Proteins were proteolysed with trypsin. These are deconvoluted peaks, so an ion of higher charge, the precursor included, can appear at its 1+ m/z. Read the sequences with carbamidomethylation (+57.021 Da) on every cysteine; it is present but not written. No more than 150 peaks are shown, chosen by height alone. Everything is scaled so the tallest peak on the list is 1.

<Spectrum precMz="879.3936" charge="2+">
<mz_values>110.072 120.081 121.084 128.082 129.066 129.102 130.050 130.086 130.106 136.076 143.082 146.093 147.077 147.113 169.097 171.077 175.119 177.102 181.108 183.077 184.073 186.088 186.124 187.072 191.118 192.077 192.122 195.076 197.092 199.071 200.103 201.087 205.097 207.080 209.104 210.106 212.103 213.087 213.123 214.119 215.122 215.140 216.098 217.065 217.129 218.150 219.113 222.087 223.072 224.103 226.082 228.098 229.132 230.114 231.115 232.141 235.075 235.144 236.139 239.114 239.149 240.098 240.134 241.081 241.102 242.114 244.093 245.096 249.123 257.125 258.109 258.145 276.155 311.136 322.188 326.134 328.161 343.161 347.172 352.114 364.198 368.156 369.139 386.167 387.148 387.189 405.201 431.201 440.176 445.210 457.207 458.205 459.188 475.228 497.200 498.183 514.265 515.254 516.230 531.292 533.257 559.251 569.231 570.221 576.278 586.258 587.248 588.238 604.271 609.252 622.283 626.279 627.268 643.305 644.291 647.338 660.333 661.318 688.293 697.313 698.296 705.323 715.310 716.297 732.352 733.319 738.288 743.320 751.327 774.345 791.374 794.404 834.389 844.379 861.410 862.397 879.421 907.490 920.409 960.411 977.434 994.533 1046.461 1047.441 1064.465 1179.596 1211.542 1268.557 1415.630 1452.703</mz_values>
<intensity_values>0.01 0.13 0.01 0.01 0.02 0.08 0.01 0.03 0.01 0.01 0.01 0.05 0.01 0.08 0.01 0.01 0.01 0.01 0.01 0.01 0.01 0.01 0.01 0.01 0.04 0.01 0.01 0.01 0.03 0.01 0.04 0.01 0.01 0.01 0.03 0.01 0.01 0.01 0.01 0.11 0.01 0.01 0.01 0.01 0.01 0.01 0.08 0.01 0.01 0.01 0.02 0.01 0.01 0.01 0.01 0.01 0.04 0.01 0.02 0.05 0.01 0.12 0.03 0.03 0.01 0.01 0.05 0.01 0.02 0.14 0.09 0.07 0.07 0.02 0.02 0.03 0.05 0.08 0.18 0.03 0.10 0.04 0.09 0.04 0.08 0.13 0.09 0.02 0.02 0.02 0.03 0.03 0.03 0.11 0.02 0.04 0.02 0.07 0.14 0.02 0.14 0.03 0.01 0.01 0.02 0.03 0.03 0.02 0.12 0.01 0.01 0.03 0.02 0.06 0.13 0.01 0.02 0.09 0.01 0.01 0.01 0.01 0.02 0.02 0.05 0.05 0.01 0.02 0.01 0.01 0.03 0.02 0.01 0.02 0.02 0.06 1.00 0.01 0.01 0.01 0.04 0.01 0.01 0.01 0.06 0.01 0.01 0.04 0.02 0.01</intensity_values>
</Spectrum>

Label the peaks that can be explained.
120.081 = F immonium | 121.084 = F immonium isotope | 129.102 = y1-H2O | 130.086 = y1-NH3 | 130.106 = y1-H2O isotope | 147.113 = y1 | 186.124 = a2 | 197.092 = b2-NH3 | 214.119 = b2 | 215.122 = b2 isotope | 258.145 = y2-NH3 | 326.134 = b3-NH3 | 343.161 = b3 | 368.156 = internal-EQQ-H2O | 386.167 = internal-EQQ | 514.265 = y4-NH3 | 531.292 = y4 | 626.279 = y11-NH3++ | 643.305 = y5-NH3 | 660.333 = y5 | 774.345 = y6-NH3 | 791.374 = y6 | 920.409 = y7 | 960.411 = y8-NH3 | 977.434 = y8 | 1046.461 = y9-H2O | 1047.441 = y9-NH3 | 1064.465 = y9 | 1211.542 = y10 | 1268.557 = y11 | 1415.630 = y12

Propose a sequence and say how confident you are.
VNEFGFSGEMEQQQK [99%]

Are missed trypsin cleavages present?
No site was missed.

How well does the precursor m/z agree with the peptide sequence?
The mass error is 0.0 ppm, as the calculated m/z is 879.3936.

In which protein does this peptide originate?
SFRICE_027297 (SFRICE_027297, A0A2H1VG74, Spodoptera frugiperda), residues 677 to 691; the same sequence is also encoded elsewhere (other genes: 1).